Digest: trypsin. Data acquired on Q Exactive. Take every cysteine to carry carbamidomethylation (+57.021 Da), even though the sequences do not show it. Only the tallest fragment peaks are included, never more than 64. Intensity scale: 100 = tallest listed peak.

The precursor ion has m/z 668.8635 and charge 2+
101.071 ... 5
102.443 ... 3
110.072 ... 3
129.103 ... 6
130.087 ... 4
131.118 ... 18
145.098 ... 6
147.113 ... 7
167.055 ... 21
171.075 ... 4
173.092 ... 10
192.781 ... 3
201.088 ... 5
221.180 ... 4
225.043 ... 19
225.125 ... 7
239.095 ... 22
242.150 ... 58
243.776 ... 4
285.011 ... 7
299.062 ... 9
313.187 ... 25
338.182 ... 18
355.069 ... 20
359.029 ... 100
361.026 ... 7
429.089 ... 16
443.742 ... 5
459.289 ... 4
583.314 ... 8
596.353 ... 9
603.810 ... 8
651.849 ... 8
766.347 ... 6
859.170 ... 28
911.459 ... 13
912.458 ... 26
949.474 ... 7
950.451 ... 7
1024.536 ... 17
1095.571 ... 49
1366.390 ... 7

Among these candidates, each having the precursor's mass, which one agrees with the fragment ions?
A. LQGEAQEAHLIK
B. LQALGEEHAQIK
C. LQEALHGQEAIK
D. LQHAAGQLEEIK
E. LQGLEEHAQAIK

Option B. Counting the matched b and y ions gives 3 for A, 9 for B, 3 for C, 3 for D and 4 for E.

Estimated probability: 99%
Peak annotations:
242.150  b2
1095.571  y10
313.187  b3
1024.536  y9
911.459  y8
596.353  y5
603.810  y11-NH3++
949.474  b9
147.113  y1
225.125  b2-NH3
129.103  y1-H2O
101.071  immonium Q
459.289  y4
130.087  y1-NH3
110.072  immonium H